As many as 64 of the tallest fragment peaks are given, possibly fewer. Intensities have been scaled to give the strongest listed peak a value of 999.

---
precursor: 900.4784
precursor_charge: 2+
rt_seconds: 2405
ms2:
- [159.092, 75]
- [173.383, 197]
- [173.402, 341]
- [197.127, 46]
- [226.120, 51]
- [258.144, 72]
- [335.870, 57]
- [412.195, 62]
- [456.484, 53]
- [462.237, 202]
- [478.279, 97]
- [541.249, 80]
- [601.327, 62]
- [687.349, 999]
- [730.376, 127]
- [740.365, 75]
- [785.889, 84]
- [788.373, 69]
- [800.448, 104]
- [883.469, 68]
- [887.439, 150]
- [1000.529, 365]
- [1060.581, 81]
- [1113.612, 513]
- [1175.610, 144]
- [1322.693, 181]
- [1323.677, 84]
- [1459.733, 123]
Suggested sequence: LVQHFDFLIPQWEK (99%)
Mods: none; Chemical formula: C88H126N20O21; Monoisotopic mass: 1798.9406 Da; Precursor error: +0.9 ppm; Share of listed intensity explained: 73%; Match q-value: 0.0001; Source protein: DNA-directed RNA polymerase subunit beta (rpoB, A0A0D8FWV3); Protein positions: 213-226; Protein's organism: Ferrimicrobium acidiphilum; Precursor neutral mass: 1798.942 Da; Stretches of unproven order: L1-Q3, P10-Q11, W12-K14
Matched peaks: y(5) 687.349, b(9) 1113.612, b(8) 1000.529, y(3) 462.237, y(10) 1322.693, b(7) 887.439, y(9) 1175.610, y(11)²⁺ 730.376, y(11) 1459.733, b(4) 478.279, y(12)-NH3²⁺ 785.889, y(8) 1060.581, immonium W 159.092, b(6) 740.365, y(2)-H2O 258.144, int. PQ 226.120

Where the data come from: Organism(s): Ferrimicrobium acidiphilum DSM 19497. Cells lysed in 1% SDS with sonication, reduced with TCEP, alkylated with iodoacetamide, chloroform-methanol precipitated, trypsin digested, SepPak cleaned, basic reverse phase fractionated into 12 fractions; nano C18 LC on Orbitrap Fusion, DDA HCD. Recorded for this sample: run type: fraction series; strain: DSM 19497; material: cells; fraction: basic reverse phase fraction 05. The digesting enzyme was trypsin. Acquired on Orbitrap Fusion with HCD.